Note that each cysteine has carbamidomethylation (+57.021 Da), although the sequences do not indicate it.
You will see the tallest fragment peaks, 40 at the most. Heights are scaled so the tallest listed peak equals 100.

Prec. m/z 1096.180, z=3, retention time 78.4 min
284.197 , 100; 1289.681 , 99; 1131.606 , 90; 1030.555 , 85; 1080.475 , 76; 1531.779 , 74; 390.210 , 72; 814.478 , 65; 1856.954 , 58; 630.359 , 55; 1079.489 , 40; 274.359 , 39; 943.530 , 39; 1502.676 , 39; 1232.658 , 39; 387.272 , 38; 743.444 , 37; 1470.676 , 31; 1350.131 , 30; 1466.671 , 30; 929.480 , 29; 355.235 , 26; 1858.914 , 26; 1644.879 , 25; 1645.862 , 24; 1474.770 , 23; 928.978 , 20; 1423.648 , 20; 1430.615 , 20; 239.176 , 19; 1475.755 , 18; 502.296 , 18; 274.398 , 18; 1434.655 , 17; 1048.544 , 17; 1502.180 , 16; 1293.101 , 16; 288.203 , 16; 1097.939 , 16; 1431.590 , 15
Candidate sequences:
1. AVLASMDNENM[Oxidation]HTPDIGGQGTTSEAIQDVIR (confidence 0.50)
2. AVLASM[Oxidation]DNENMHTPDIGGQGTTSEAIQDVIR (confidence 0.45)
Protein's organism: Homo sapiens; Observed mass: 3285.518 Da
Matched peaks (top candidate): 288.203 (y2), 387.272 (y3), 502.296 (y4), 630.359 (y5), 743.444 (y6), 814.478 (y7), 943.530 (y8), 1030.555 (y9), 1131.606 (y10), 1232.658 (y11), 1289.681 (y12), 1474.770 (y14), 1531.779 (y15), 1644.879 (y16), 1856.954 (y18), 928.978 (y18++), 1466.671 (y27++), 1502.180 (y28++), 284.197 (b3), 355.235 (b4), 1430.615 (b13), 1434.655 (y27-CH4SO++), 929.480 (y18++ isotope), 1502.676 (y28++ isotope)

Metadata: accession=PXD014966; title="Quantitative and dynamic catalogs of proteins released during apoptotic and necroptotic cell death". The sample is from Homo sapiens. Sample details: time: 7 h; method: label-free. Enzyme: trypsin. Peptides were fragmented with HCD.